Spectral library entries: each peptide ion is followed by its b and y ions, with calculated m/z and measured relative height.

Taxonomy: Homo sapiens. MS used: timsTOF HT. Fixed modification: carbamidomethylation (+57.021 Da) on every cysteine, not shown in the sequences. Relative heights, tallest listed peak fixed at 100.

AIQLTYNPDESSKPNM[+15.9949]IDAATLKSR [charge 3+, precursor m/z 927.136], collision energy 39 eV
313.187 99 b3
527.319 43 b5
675.415 44 y6
690.382 49 b6
730.898 52 y13^2
746.452 90 y7
774.414 62 y14^2
804.425 35 b7
974.563 100 y9
988.491 51 y18^2
1045.513 63 y19^2
1127.044 80 y20^2
1145.547 42 b10
1177.568 64 y21^2
1234.110 83 y22^2
1235.641 59 y11
1298.140 33 y23^2
1319.611 38 b12
1447.706 39 b13

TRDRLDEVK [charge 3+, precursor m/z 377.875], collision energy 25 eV
265.146 37 b4^2
373.183 18 b3
379.201 100 b6^2
380.222 26 y6^2
437.735 22 y7^2
443.723 40 b7^2
490.251 10 y4
493.257 27 b8^2
529.284 18 b4
603.335 18 y5
642.368 13 b5
757.395 10 b6
886.438 11 b7

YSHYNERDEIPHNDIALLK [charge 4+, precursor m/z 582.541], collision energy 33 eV
260.197 19 y2
373.281 13 y3
388.162 16 b3
444.318 18 y4
462.269 39 y8^2
510.795 17 y9^2
557.402 46 y5
567.338 9 y10^2
597.744 71 b9^2
654.286 100 b10^2
672.429 33 y6
786.472 15 y7
885.877 20 b14^2
888.966 24 y15^2
923.531 19 y8
942.419 20 b15^2
977.938 13 b16^2
1020.584 11 y9
1065.438 13 b8
1307.565 18 b10

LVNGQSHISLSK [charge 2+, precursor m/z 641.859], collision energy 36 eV
213.160 13 b2
234.145 20 y2
327.203 14 b3
347.229 21 y3
384.224 9 b4
434.261 38 y4
512.283 11 b5
547.345 12 y5
599.315 7 b6
684.404 25 y6
736.374 26 b7
771.436 54 y7
849.458 19 b8
899.495 19 y8
936.490 20 b9
956.516 57 y9
1049.574 9 b10
1070.559 100 y10
1136.606 11 b11
1169.627 12 y11

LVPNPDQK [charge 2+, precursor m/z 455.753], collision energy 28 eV
275.171 80 y2
390.198 55 y3
487.251 100 y4
601.294 48 y5
698.347 90 y6
797.415 48 y7

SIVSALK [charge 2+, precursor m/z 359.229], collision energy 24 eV
260.197 100 y2
331.234 36 y3
418.266 35 y4
517.334 52 y5
630.419 56 y6

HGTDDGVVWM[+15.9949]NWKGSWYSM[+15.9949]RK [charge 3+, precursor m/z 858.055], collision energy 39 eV
411.162 54 b4
443.716 100 y6^2
526.189 57 b5
537.281 44 y4
682.279 88 b7
729.851 32 y11^2
781.348 67 b8
886.424 48 y6
967.427 33 b9
1023.987 66 y16^2
1030.477 44 y8
1081.501 50 y17^2
1158.572 42 y9
1218.049 89 y20^2
1228.505 64 b11

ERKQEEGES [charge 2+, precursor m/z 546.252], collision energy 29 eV
286.151 27 b2
414.246 46 b3
421.157 54 y4
542.305 37 b4
671.347 42 b5
800.390 100 b6
806.353 25 y7
857.411 80 b7
986.454 40 b8

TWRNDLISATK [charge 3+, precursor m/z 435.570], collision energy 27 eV
248.160 52 y2
319.198 46 y3
337.156 72 b5^2
406.230 100 y4
519.314 41 y5
529.275 29 b9^2
558.278 19 b4
602.328 53 y10^2
673.305 100 b5
786.389 57 b6